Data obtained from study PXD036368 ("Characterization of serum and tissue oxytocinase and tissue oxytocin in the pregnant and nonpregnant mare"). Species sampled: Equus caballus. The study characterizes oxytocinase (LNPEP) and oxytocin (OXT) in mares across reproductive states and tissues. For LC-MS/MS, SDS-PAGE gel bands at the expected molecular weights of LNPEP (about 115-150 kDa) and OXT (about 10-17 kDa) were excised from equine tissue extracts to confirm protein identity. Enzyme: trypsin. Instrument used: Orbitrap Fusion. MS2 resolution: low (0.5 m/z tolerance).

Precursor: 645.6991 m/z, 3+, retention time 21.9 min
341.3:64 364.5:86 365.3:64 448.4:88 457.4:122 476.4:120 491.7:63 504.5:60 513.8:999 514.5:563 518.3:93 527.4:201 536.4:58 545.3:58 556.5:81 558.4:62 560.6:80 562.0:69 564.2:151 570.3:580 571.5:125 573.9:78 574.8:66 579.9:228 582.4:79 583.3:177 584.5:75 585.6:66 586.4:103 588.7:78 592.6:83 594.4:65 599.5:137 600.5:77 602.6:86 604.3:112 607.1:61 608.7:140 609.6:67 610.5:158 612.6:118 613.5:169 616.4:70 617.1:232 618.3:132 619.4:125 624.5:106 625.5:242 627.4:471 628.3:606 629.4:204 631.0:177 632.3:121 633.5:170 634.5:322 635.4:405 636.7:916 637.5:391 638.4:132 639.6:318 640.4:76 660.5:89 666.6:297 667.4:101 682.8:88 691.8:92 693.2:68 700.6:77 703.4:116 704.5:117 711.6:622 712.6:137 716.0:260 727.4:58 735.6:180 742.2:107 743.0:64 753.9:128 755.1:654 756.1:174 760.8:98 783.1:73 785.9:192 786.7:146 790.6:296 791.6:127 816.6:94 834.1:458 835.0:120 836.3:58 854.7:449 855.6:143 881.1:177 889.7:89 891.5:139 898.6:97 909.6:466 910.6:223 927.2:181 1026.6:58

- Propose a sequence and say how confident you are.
  VQHSTLKDPLIVKWDR (confidence 99%)

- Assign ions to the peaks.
    476.4 y3
  513.8 y8²⁺
  560.6 b10²⁺
  570.3 y14³⁺
  604.3 y4
  617.1 b11²⁺
  635.4 y10²⁺
  639.6 precursor-H2O³⁺
  666.6 b12²⁺
  691.8 y11²⁺
  703.4 y5
  785.9 y13²⁺
  816.6 y6
  854.7 y14²⁺
  881.1 b15²⁺
  909.6 b8
  910.6 b8 M+1
  1026.6 y8

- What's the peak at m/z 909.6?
  The ion b8 gives the peak at m/z 909.6; it corresponds to the first 8 residues (VQHSTLKD), charge 1+.